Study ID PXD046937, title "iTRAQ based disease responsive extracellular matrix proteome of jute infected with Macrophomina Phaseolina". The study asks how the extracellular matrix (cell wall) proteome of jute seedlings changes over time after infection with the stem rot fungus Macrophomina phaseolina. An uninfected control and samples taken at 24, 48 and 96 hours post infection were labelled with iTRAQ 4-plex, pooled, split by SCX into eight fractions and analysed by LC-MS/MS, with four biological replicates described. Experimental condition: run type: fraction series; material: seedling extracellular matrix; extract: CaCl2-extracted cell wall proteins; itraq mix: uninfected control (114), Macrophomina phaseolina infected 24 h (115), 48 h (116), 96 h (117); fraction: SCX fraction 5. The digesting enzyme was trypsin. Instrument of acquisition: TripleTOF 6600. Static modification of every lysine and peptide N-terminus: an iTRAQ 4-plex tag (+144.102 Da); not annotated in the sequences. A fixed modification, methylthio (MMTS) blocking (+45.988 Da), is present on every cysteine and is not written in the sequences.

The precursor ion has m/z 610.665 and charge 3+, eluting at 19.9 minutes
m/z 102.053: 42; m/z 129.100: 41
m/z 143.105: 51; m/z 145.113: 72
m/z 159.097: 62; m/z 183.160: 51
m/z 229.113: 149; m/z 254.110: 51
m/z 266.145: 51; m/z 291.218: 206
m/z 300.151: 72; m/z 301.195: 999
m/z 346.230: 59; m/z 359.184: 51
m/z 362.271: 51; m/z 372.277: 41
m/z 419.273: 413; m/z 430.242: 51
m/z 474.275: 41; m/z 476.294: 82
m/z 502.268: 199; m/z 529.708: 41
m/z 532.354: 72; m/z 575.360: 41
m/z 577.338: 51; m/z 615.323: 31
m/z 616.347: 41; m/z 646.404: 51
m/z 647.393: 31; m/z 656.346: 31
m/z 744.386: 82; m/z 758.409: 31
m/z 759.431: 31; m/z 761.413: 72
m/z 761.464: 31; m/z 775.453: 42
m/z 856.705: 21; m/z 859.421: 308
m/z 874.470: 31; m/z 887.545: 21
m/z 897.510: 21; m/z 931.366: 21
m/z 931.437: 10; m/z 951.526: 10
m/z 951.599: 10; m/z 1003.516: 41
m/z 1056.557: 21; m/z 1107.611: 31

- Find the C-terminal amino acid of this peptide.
  It is lysine (K).

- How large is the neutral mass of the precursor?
  The value is 1828.973 Da, the product of (m/z − 1.00728) and 3.

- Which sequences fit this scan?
  EVELEDPVENIGAK (99%)

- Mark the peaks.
  419.273 (y(3)) | 859.421 (b(6)) | 291.218 (y(1)) | 502.268 (b(3)) | 744.386 (b(5)) | 145.113 (whole tag) | 532.354 (y(4)) | 646.404 (y(5)) | 102.053 (imm E) | 775.453 (y(6)) | 474.275 (a(3)) | 656.346 (y(11)-NH3++) | 758.409 (y(6)-NH3)

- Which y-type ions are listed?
  y1, y3, y4, y5 and y6.

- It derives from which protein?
  Chaperonin Cpn60 (COLO4_07520, A0A1R3KJF8), residues 121 to 134.

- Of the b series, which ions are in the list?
  b3, b5 and b6.

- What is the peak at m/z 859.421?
  What appears at m/z 859.421 is b(6), namely the first 6 residues (EVELED), charge 1+.